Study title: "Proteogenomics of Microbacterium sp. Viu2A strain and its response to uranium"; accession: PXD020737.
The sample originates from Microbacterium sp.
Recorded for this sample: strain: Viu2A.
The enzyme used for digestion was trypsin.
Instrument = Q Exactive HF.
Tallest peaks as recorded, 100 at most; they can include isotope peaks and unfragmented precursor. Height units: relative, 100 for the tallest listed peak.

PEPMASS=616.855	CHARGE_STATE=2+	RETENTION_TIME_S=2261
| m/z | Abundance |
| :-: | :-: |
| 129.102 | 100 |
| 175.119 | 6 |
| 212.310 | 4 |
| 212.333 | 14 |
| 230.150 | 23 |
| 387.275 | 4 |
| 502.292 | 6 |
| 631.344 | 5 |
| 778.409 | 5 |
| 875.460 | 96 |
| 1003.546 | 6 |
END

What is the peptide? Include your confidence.
TKKPFEDVIR - very strong, 99%

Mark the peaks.
- 175.119: y1
- 387.275: y3
- 502.292: y4
- 631.344: y5
- 778.409: y6
- 875.460: y7
- 1003.546: y8
- 230.150: b2

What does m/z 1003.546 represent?
m/z 1003.546 is due to y8, that is, the last 8 residues (KPFEDVIR), charge 1+.

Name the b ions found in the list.
b2.

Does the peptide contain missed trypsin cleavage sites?
The count is 1, after K2.

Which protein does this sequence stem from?
Chaperone protein DnaK (dnaK_2, A0A4Y4B644, Microbacterium maritypicum), residues 292 to 301 (shared; other genes: 1).